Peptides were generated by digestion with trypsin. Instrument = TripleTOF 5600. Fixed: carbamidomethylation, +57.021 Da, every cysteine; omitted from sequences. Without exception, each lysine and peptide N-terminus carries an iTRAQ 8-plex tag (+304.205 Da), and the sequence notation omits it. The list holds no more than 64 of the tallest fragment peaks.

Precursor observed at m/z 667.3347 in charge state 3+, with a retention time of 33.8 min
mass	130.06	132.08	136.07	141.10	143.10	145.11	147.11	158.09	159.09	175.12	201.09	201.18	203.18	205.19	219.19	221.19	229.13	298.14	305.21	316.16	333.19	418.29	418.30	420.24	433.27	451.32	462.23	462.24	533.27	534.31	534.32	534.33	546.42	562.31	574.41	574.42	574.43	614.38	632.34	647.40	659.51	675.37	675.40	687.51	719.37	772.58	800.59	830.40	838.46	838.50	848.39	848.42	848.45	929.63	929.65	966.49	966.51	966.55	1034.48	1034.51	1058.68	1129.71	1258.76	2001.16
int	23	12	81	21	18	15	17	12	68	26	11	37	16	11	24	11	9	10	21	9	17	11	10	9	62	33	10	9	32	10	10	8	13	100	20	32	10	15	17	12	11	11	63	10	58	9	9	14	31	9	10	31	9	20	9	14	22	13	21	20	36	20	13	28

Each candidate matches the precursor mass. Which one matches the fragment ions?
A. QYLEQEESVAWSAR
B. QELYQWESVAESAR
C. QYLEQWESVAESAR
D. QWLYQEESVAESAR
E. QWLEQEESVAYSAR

B, which is QELYQWESVAESAR. b and y ions matched to peaks: 6 for A, 13 for B, 11 for C, 8 for D and 3 for E.

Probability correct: 0.99
Fragment ions: 562.31 b2, 136.07 Imm-Y, 159.09 Imm-W, 675.40 b3, 433.27 b1, 719.37 y7, 533.27 y5, 848.42 y8, 838.46 b4, 175.12 y1, 966.51 b5, 1034.48 y9, 333.19 y3, 632.34 y6, 830.40 y8-H2O, 158.09 y1-NH3, 647.40 a3, 201.09 int. AE, 534.32 a2, 462.23 y4, 316.16 y3-NH3, 229.13 y2-NH3